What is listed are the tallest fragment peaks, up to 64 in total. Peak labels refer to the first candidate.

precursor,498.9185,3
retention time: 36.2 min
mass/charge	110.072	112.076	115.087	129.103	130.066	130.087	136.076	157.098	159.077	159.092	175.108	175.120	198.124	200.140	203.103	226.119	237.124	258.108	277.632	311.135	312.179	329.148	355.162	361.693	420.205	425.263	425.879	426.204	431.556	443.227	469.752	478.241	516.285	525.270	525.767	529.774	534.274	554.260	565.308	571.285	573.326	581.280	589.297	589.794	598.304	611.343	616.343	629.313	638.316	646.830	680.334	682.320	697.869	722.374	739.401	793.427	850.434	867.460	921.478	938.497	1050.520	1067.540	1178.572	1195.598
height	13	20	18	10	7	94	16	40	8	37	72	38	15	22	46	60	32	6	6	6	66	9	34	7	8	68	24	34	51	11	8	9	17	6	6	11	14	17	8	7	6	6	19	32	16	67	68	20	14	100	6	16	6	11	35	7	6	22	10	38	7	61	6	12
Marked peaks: 110.072 imm(H), 159.092 imm(W), 175.108 a2, 175.120 y1, 198.124 int PQ-CO, 203.103 b2, 226.119 int PQ, 258.108 int QE, 311.135 int QEA-H2O, 312.179 y2, 329.148 int QEA, 355.162 int PQE, 361.693 y5-NH3^2, 425.263 y3, 431.556 y10^3, 469.752 y7^2, 525.270 y8-H2O^2, 525.767 y8-H2O^2 M+1, 534.274 y8^2, 554.260 int PQEAQ, 589.297 y9-H2O^2, 589.794 y9-NH3^2, 598.304 y9^2, 611.343 y4, 638.316 y10-NH3^2, 646.830 y10^2, 682.320 int PQEAQQ, 722.374 y5-NH3, 739.401 y5, 850.434 y6-NH3, 867.460 y6, 921.478 y7-NH3, 938.497 y7, 1050.520 y8-NH3, 1067.540 y8, 1178.572 y9-NH3, 1195.598 y9
First choice: TTPQEAQQWLHR 0.90
Calculated monoisotopic mass: 1493.7375 Da | Explained intensity: 67% | Neutral mass: 1493.734 Da

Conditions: Sample: Homo sapiens. Which fragmentation method? HCD.